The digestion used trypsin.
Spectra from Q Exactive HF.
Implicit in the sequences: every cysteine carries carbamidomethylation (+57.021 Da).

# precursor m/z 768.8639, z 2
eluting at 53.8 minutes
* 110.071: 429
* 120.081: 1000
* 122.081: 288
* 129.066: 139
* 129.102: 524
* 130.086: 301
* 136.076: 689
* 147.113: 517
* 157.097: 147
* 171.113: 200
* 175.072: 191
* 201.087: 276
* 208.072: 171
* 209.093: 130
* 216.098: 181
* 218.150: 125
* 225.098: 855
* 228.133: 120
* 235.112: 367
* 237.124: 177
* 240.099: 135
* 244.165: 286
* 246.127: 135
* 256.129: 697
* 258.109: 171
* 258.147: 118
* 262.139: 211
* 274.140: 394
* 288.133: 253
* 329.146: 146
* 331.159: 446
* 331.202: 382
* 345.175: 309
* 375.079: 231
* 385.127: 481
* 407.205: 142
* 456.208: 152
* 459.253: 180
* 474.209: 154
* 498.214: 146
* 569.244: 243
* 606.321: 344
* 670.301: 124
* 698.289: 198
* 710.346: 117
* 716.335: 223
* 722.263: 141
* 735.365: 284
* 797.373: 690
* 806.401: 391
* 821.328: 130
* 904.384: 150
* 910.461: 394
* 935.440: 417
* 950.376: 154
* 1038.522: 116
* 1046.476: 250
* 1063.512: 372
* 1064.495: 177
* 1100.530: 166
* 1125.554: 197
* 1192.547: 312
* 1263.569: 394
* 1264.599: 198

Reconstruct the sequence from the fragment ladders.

Since the precursor at m/z 768.8639 has charge 2+, its neutral mass is 1535.713 Da.

y series | from C-terminus | start H2O + H+ (19.018):
y1 147.113: +128.095 = K
y2 244.165: +97.052 = P
y3 331.202: +87.037 = S
y4 459.253: +128.051 = Q
y5 606.321: +147.068 = F
y6 735.365: +129.044 = E
y7 806.401: +71.036 = A
y8 935.440: +129.039 = E
y9 1063.512: +128.072 = Q
y10 1192.547: +129.035 = E
y11 1263.569: +71.022 = A
MH+ - last y ion: 273.15 = a stretch that the mass alone does not identify

Start at 1.007 (a proton) and follow the b series from the N-terminus:
b2 175.072: +174.065 = possibly S + S
b3 274.140: +99.068 = V
b4 345.175: +71.035 = A

Reading, N- to C-terminus: {174.065}VAEQEAEFQSPK (unresolved stretches are given as masses).

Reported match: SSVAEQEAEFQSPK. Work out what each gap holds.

- SS: calculated 174.064, observed 174.065
The whole peptide comes to 1535.710 Da, against 1535.713 measured.

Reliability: 99%
Peak identities:
  120.081 imm. F
  129.102 y1-H2O
  130.086 y1-NH3
  147.113 y1
  171.113 internal-VA
  175.072 b2
  201.087 internal-AE
  216.098 internal-QS
  240.099 internal-EQ-H2O
  244.165 y2
  256.129 b3-H2O
  258.109 internal-EQ
  258.147 internal-SVA
  274.140 b3
  329.146 internal-AEQ
  331.202 y3
  345.175 b4
  456.208 b5-H2O
  459.253 y4
  606.321 y5
  716.335 y13-H2O++
  735.365 y6
  806.401 y7
  935.440 y8
  1046.476 y9-NH3
  1063.512 y9
  1192.547 y10
  1263.569 y11